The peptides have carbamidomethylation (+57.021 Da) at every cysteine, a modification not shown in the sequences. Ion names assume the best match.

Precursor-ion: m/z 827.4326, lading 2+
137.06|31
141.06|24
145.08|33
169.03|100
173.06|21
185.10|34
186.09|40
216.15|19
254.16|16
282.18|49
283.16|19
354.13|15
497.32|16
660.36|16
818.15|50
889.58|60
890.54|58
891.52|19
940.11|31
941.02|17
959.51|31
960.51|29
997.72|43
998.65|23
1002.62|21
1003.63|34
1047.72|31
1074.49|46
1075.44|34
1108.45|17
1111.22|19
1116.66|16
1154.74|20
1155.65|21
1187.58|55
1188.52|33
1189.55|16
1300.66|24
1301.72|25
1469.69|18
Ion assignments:
137.06 y1-H2O
169.03 b2-NH3
186.09 b2
254.16 y2
283.16 b3
354.13 b4
497.32 y4
660.36 y5
818.15 parent-H2O++
959.51 y8
1074.49 y9
1075.44 y9 M+1
1187.58 y10
1188.52 y10 M+1
1300.66 y11
Best hit: GQPAIIDGELYNEVK(+8)
Match confidence: confident
Formula: C67[13C]6H116N16[15N]2O25
Calculated mass: 1652.8501 Da
Mass error: +0.3 ppm
Matched intensity: 43%
Cleavages seen: 9 of 14
Taxon: Homo sapiens

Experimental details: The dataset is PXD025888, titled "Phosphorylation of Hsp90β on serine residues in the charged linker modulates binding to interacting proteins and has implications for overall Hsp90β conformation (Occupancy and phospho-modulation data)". Sample: Homo sapiens. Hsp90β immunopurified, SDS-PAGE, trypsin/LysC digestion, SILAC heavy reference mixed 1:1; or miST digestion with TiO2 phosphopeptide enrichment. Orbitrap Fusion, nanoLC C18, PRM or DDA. The experiment used Orbitrap Fusion as its mass spectrometer. Fragment masses are of low resolution, good to about 0.5 m/z.